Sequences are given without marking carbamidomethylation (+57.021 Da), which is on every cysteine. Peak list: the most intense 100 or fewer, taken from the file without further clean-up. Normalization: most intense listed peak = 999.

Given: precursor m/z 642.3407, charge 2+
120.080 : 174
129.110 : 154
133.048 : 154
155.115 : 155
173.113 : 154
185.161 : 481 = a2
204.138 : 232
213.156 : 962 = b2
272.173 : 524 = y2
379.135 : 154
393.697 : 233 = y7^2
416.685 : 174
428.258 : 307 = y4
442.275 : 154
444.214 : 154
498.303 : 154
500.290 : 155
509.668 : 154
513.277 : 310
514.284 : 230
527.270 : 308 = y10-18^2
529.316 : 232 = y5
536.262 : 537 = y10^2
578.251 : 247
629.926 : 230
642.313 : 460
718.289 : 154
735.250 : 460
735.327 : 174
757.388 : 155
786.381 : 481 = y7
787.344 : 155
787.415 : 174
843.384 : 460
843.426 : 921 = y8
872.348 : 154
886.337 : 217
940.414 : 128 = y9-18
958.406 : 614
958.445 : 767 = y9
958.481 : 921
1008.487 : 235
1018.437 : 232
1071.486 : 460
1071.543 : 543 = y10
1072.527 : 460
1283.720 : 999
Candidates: {"VLIDGPCTGVPR": 0.99}
Elemental formula: C55H94N16O17S
Mass error: -2.7 ppm
Share of listed intensity explained: 40%
Cleavages seen: 7 of 11
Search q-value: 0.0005
Protein: Large ribosomal subunit protein eL14 (X801_05098, A0A1S8WWZ2)
Residues: 37-48
Organism: Opisthorchis viverrini
Observed mass: 1282.667 Da
Order not shown by the fragments: V1-L2, P6-C7, G9-V10, P11-R12

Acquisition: The analysed material came from Opisthorchis viverrini. Proteins were cut into peptides with trypsin. MS used: TripleTOF 6600.